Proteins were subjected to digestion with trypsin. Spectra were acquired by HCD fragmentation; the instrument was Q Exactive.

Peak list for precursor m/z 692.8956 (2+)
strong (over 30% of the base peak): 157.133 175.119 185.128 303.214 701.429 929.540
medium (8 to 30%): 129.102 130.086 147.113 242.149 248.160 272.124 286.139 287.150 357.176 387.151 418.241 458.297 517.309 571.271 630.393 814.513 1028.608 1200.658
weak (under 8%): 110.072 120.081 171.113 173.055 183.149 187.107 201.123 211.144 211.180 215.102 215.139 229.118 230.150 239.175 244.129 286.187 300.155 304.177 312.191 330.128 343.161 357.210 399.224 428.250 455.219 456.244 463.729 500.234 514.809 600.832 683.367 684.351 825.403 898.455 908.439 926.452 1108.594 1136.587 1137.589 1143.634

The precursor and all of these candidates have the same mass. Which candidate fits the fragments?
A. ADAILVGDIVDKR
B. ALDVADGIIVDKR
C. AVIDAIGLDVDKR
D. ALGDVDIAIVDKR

D - ALGDVDIAIVDKR.

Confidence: firm, 99%
Fragment annotation: y(1) (175.119), y(2) (303.214), y(3) (418.241), y(4) (517.309), y(5) (630.393), y(6) (701.429), y(7) (814.513), y(8) (929.540), y(9) (1028.608), y(9)²⁺ (514.809), y(10) (1143.634), y(11) (1200.658), y(11)²⁺ (600.832), b(2) (185.128), b(3) (242.149), b(4) (357.176), b(5) (456.244), b(6) (571.271), b(7) (684.351), y(2)-NH3 (286.187), a(2) (157.133), a(5) (428.250), LG internal (171.113), GD internal (173.055), DV-CO internal (187.107), DI-CO internal (201.123), DV internal (215.102), DI internal (229.118), DK internal (244.129), GDV internal (272.124), LGD internal (286.139), DIA internal (300.155), DVD internal (330.128), GDVD internal (387.151), VDIA internal (399.224)
Likely also present: FRFPYNTPLTK, charge 2, m/z 692.37; its peaks: y(1) (147.113), y(2) (248.160), b(2) (304.177), y(4) (458.297), b(6) (825.403), b(7) (926.452), b(9) (1136.587)